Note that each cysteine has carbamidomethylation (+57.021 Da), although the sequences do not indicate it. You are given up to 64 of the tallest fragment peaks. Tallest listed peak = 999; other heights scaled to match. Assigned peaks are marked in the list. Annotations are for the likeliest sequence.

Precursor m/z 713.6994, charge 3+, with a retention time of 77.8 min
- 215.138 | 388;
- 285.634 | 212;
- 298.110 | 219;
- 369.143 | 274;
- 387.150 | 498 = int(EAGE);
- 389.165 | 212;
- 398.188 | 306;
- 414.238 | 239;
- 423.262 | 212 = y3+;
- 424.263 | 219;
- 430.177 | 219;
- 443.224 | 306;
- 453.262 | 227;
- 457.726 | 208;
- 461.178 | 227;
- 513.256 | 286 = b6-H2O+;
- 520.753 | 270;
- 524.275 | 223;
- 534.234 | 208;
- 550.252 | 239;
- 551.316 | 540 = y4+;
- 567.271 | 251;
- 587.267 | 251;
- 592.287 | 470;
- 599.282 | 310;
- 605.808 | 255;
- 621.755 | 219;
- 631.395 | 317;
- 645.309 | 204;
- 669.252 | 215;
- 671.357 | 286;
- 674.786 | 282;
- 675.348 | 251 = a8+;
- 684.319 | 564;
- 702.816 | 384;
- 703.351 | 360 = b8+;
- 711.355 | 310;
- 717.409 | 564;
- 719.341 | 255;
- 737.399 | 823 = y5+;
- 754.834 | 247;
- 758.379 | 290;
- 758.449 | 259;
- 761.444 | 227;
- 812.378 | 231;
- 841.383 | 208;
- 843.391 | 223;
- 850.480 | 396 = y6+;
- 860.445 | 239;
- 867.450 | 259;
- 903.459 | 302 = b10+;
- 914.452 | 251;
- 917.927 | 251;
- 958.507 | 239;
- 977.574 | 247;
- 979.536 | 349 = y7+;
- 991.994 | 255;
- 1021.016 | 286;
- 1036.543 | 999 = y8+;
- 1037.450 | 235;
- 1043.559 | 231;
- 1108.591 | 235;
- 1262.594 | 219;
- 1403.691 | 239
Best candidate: LAGMTGTAVTEAGELWQIYK
Confidence in the match: 0.90
Formula: C96H151N23O30S | Precursor mass error: +2.1 ppm | Backbone bonds with an ion: 8 of 19 | Protein: Protein translocase subunit SecA (secA, A0A1M5JL05) | Protein's organism: Flavobacterium johnsoniae | Observed mass: 2138.076 Da

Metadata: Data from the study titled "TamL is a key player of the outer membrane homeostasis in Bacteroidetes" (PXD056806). Species of origin: Flavobacterium johnsoniae. Experimental condition: medium: CYE medium. Digestion enzyme: trypsin. Instrument used: timsTOF Pro.